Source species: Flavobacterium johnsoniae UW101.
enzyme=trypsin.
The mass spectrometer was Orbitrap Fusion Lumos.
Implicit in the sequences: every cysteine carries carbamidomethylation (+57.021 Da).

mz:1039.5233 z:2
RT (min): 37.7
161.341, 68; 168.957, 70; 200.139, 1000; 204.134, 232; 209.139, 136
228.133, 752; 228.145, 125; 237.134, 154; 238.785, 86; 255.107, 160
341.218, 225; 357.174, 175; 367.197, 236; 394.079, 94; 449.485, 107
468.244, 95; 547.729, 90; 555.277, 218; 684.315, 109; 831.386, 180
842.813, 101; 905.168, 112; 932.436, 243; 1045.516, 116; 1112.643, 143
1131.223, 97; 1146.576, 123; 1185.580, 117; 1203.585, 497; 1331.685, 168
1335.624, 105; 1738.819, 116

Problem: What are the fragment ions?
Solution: y2+ +GK = 204.134 | y3+ +Y = 367.197 | y4+ +T = 468.244 | y5+ +S = 555.277 | y6+ +E = 684.315 | y7+ +F = 831.386 | y8+ +T = 932.436 | y9+ +I = 1045.516 | y11+ +GT = 1203.585 | y12+ +K = 1331.685 | b2+ +NI = 228.133 | b3+ +I = 341.218 | y11-H2O+ = 1185.580 | a2+ = 200.139 | int(IEN) = 357.174

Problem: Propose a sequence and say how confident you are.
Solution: NIIENYKGTITFESTYGK (confidence 0.99)